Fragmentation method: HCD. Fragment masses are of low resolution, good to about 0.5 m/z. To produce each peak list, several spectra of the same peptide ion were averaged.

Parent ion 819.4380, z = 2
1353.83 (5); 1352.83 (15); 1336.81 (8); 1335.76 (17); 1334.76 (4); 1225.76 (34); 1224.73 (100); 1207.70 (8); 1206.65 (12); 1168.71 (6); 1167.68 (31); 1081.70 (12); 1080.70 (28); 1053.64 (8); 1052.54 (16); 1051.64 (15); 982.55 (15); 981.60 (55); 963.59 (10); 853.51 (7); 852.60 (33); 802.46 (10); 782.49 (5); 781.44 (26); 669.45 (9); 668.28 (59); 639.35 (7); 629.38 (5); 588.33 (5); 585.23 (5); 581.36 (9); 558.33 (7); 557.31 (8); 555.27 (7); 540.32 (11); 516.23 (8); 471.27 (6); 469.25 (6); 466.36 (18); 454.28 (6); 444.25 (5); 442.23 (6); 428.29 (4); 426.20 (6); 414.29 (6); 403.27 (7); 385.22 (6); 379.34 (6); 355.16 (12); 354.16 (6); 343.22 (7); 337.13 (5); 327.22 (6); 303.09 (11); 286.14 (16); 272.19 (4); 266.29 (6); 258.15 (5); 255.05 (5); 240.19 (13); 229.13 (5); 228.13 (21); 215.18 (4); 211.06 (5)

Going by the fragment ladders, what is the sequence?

Precursor record: m/z 819.4380 | charge 2+ | neutral mass 1636.861 Da.

y series, read from the C-terminus, beginning at water plus a proton (19.018):
y 266.29: +247.27 = an unread stretch
y 379.34: +113.05 = L/I
y 466.36: +87.02 = S
y 581.36: +115.00 = D
y 668.28: +86.92 = S
y 781.44: +113.16 = L/I
y 852.60: +71.16 = A
y 981.60: +129.00 = E
y 1080.70: +99.10 = V
y 1167.68: +86.98 = S
y 1224.73: +57.05 = G
y 1352.83: +128.10 = K/Q
Delta (MH+ - last y): 285.04 = a gap that may be E + R, or V + W (this step gives no order)

Start at 1.007 (a proton) and follow the b series from the N-terminus:
b 286.14: +285.13 = a gap that may be E + R, or V + W (this step gives no order)
b 414.29: +128.15 = K/Q
b 471.27: +56.98 = G
b 558.33: +87.06 = S

So far the sequence reads (285.13 Da)(K/Q)GSVEALSDSL(247.27 Da), with masses in place of the unread parts. L = Leu or Ile.

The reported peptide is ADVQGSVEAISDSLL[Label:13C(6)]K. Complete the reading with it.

The gap of 285.13 is ADV, calculated 285.132.
The gap of 247.27 is L[Label:13C(6)]K, calculated 247.199.
Peptide mass: 1636.862 Da (calculated).

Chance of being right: 0.99
Peak assignments:
258.15 → a3
266.29 → y2
286.14 → b3
379.34 → y3
414.29 → b4
454.28 → b5-NH3
466.36 → y4
471.27 → b5
540.32 → b6-H2O
558.33 → b6
581.36 → y5
629.38 → a7
639.35 → b7-H2O
668.28 → y6
669.45 → y6 M+1
781.44 → y7
782.49 → y7 M+1
852.60 → y8
853.51 → y8 M+1
963.59 → y9-H2O
981.60 → y9
982.55 → y9 M+1
1080.70 → y10
1081.70 → y10 M+1
1167.68 → y11
1168.71 → y11 M+1
1206.65 → y12-H2O
1224.73 → y12
1225.76 → y12 M+1
1334.76 → y13-H2O
1335.76 → y13-NH3
1336.81 → y13-NH3 M+1
1352.83 → y13
1353.83 → y13 M+1